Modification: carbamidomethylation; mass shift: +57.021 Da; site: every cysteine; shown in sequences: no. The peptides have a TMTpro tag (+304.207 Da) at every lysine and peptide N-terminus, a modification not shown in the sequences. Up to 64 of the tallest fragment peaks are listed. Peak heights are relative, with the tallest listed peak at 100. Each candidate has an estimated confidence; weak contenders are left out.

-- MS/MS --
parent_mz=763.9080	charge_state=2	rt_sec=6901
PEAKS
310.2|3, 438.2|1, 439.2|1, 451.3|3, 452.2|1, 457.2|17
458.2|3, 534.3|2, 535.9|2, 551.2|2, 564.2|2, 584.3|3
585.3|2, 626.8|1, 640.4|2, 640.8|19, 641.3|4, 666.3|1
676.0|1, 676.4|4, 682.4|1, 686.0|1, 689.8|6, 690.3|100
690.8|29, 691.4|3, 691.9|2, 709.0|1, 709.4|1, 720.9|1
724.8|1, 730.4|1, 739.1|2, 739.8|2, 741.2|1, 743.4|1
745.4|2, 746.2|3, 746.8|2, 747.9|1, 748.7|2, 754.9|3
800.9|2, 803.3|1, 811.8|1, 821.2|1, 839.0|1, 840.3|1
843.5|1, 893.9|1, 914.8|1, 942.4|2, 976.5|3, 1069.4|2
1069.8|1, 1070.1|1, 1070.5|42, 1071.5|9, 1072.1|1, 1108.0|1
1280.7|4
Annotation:
457.2	y4
976.5	y8
942.4	b5
1070.5	b6
1280.7	b8
754.9	parent-H2O++
458.2	y4 13C
1071.5	b6 13C
Hits:
* VFDEFQPLVE [firm]
Modified residues: only the fixed ones
Error: +1.7 ppm
Explained intensity: 26%
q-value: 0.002

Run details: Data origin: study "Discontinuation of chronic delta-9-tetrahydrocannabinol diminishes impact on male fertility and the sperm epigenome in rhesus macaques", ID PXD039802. The sample was sourced from Macaca mulatta. Recorded for this sample: run type: fraction series; material: seminal fluid; mixed conditions: pre-THC, moderate THC, heavy THC and post-discontinuation samples plus pooled reference. The protease here was trypsin. The mass spectrometer was Orbitrap Fusion. Fragment m/z values are accurate only to about 0.5.